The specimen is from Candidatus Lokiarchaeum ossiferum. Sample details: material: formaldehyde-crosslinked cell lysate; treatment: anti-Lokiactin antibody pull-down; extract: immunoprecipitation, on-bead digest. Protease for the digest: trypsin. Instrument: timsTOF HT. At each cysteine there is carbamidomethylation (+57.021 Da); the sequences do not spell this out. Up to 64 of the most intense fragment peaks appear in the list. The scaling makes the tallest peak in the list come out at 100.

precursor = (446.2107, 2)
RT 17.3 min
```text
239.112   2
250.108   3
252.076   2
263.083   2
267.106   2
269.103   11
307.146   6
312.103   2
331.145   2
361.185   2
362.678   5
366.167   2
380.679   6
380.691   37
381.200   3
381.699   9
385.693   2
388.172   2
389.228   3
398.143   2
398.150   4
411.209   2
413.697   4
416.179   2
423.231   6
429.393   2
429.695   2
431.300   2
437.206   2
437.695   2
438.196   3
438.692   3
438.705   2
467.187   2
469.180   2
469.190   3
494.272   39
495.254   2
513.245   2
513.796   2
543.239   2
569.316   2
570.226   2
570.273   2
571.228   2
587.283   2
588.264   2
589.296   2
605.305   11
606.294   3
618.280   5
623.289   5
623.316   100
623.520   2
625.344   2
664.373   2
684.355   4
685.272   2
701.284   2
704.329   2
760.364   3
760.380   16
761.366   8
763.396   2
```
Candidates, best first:
1. MHETAFR [very low]
2. HMETAFR [very low]
Two adjacent residues could be the other way round.
Measured neutral mass: 890.407 Da
Peak identities (first sequence):
  494.272 y4
  623.316 y5
  760.380 y6
  380.691 y6^2
  269.103 b2
  398.150 b3
  605.305 y5-H2O
  606.294 y5-NH3
  437.206 precursor-H2O^2
  437.695 precursor-NH3^2
  239.112 HE-CO internal
  267.106 HE internal